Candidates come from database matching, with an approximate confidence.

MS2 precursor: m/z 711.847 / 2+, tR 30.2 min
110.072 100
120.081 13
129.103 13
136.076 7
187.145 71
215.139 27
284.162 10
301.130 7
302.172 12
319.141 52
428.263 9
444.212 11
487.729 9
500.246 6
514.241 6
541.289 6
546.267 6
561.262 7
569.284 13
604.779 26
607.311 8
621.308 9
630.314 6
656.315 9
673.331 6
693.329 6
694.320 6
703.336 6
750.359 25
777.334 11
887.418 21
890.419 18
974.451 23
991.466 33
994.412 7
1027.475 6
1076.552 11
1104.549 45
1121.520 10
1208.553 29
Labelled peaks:
m/z 110.072: H immonium
m/z 120.081: F immonium
m/z 136.076: Y immonium
m/z 187.145: a2
m/z 215.139: b2
m/z 284.162: b3-H2O
m/z 301.130: y2-H2O
m/z 302.172: b3
m/z 319.141: y2
m/z 444.212: y7²⁺
m/z 487.729: y8²⁺
m/z 546.267: y4
m/z 561.262: y9²⁺
m/z 604.779: y10²⁺
m/z 621.308: b11²⁺
m/z 673.331: b6
m/z 703.336: precursor-NH3²⁺
m/z 750.359: y6
m/z 887.418: y7
m/z 974.451: y8
m/z 991.466: b9
m/z 1076.552: a10
m/z 1104.549: b10
m/z 1121.520: y9
m/z 1208.553: y10
Peptide call: TLSFSHGFNIHY
Match confidence: 99%
Monoisotopic mass: 1421.6728 Da
Matched intensity: 82%
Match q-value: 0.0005
Protein match: Ketol-acid reductoisomerase (NADP(+)) (ilvC, Q6LZH4)
Measured neutral mass: 1421.679 Da
Termini: one end was not made by the enzyme
Stretches of unproven order: T1-L2, G7-F8

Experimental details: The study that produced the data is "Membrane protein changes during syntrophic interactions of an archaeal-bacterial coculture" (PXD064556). The study covers Nitratidesulfovibrio vulgaris str. Hildenborough and Methanococcus maripaludis S2. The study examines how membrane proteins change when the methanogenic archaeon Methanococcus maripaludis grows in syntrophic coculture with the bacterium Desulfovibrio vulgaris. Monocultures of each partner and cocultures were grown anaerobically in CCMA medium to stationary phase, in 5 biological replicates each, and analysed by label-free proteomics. Conditions of this sample: treatment: monoculture; material: whole cells; medium: CCMA medium, anaerobic, 37 °C; time: stationary phase. Protein cleavage by trypsin. The mass spectrometer used was Orbitrap Exploris 480, with HCD as the fragmentation method.